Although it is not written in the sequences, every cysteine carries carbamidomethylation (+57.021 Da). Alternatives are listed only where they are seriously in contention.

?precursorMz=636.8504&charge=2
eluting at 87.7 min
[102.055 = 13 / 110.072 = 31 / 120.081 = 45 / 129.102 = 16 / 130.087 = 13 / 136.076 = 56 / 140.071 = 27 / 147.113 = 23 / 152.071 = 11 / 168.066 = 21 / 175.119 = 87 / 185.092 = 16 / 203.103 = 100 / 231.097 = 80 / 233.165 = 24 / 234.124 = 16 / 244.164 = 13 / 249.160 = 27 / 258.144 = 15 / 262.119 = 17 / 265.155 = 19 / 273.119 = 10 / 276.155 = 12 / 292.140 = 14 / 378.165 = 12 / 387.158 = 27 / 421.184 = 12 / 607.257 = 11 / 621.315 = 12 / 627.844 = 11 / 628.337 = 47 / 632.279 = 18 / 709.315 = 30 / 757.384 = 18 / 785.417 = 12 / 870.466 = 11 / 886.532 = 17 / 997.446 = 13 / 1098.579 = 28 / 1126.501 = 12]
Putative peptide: RDDGSLLIIDR
Confidence in the match: high, 90%
Formula: C53H93N17O19
Bonds covered: 4 of 10
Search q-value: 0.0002
Protein: long-chain-fatty-acid--CoA ligase (acs-4, Q20121)
Residues: 576-586
Organism: Caenorhabditis elegans
Annotation: y1 175.119; int(GSL) 258.144; y2-NH3 273.119; b3 387.158; p-H2O²⁺ 627.844; p-NH3²⁺ 628.337; b7 757.384; b8 870.466; y8 886.532; b10 1098.579

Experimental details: Organisms in this study: Caenorhabditis elegans and Homo sapiens. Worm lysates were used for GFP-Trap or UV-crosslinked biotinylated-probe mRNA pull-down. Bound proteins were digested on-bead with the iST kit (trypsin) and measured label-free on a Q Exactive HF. Digestion of the proteins employed trypsin. Spectra were acquired by HCD fragmentation; the instrument was Q Exactive HF.